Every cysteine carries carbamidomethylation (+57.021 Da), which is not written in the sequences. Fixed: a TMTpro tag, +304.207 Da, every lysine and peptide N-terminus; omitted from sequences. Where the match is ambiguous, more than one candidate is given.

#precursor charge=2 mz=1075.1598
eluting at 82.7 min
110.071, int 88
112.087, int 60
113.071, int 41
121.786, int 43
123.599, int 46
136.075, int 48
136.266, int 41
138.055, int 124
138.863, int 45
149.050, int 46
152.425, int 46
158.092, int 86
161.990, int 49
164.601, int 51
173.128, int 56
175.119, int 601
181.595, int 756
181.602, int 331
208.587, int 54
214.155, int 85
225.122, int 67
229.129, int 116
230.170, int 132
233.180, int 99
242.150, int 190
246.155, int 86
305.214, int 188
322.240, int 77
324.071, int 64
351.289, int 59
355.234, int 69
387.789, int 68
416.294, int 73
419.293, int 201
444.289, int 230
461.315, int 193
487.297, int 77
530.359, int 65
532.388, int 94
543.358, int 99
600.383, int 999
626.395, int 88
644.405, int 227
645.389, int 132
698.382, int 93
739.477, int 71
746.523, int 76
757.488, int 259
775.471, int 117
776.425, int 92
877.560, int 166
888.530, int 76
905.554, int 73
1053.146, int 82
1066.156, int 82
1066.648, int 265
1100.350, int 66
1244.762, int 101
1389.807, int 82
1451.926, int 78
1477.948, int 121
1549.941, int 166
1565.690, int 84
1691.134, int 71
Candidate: RVTIMPKDIQLAR [near certain]
Modified residues: only the fixed ones; Calculated mass: 2148.3062 Da; Precursor error: -0.5 ppm; Intensity explained: 56%; Cleavages seen: 6 of 12; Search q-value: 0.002
Peak assignments:
112.087  imm. R-NH3
158.092  y1-NH3
175.119  y1
214.155  internal IQ-CO
229.129  y2-NH3
242.150  internal IQ
246.155  y2
305.214  cleaved tag
355.234  internal IQL
461.315  b1
487.297  y4
530.359  internal PK
532.388  a2
543.358  b2-NH3
600.383  y5
644.405  b3-NH3
645.389  internal PKD
698.382  y6-NH3
757.488  b4-NH3
775.471  b8(2+)
776.425  internal MPKD
877.560  a5
888.530  b5-NH3
905.554  b5
1066.156  parent-H2O(2+)
1066.648  parent-NH3(2+)
1244.762  y8
1549.941  b8

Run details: The sample was obtained from Mus musculus. Recorded for this sample: material: liver; mixed channels: liver from 8 mouse strains (129S1/SvImJ, A/J, C57BL/6J, CAST/EiJ, NOD/ShiLtJ, NZO/HlLtJ, PWK/PhJ, WSB/EiJ). Digested with trypsin. Note that the data were acquired on Orbitrap Eclipse with HCD fragmentation.